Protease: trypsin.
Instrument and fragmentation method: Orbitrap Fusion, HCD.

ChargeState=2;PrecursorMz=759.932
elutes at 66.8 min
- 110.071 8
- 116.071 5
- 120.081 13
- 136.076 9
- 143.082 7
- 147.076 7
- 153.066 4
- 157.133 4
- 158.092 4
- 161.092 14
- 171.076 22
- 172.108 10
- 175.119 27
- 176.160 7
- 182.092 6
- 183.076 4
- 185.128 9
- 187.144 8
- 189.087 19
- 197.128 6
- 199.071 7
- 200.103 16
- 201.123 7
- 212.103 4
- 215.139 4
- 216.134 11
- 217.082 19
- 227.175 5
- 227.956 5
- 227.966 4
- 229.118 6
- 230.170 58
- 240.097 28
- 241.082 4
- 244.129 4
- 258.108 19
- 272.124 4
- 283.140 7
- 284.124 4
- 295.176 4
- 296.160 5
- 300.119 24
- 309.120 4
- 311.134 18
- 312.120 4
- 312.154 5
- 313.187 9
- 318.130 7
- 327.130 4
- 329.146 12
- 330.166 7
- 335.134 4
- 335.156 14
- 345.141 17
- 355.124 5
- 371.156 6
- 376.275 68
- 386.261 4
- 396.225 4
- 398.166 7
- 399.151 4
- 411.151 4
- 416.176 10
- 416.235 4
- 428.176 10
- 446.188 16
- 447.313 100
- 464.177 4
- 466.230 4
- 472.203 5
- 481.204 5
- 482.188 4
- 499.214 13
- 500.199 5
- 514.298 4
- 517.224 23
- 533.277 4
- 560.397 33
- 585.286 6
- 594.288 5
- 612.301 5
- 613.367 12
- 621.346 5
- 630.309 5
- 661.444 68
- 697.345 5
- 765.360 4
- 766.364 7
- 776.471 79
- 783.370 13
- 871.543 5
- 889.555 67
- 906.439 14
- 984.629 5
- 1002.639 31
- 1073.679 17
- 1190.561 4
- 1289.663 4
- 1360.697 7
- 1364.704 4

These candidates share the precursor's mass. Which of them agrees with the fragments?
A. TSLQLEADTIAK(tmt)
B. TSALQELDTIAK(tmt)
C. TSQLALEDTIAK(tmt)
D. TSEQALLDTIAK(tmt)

Pick D, TSEQALLDTIAK(tmt). b and y ions that find a matching peak: 6 for A, 8 for B, 6 for C and 13 for D.

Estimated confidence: confident, 99%
Ions assigned:
376.275: y1
447.313: y2
560.397: y3
661.444: y4
776.471: y5
889.555: y6
1002.639: y7
1073.679: y8
189.087: b2
318.130: b3
446.188: b4
517.224: b5
630.309: b6
871.543: y6-H2O
984.629: y7-H2O
171.076: b2-H2O
300.119: b3-H2O
428.176: b4-H2O
499.214: b5-H2O
500.199: b5-NH3
612.301: b6-H2O
161.092: a2
157.133: internal AL-CO
172.108: internal QA-CO
185.128: internal AL
187.144: internal TI-CO
197.128: internal TI-H2O
199.071: internal SE-H2O
200.103: internal QA
201.123: internal LD-CO
215.139: internal TI
217.082: internal SE
227.175: internal LL
229.118: internal LD
240.097: internal EQ-H2O
258.108: internal EQ
311.134: internal EQA-H2O
312.154: internal LDT-H2O
313.187: internal QAL
327.130: internal SEQ-H2O
329.146: internal EQA
330.166: internal LDT
345.141: internal SEQ
416.176: internal SEQA
230.170: tag ion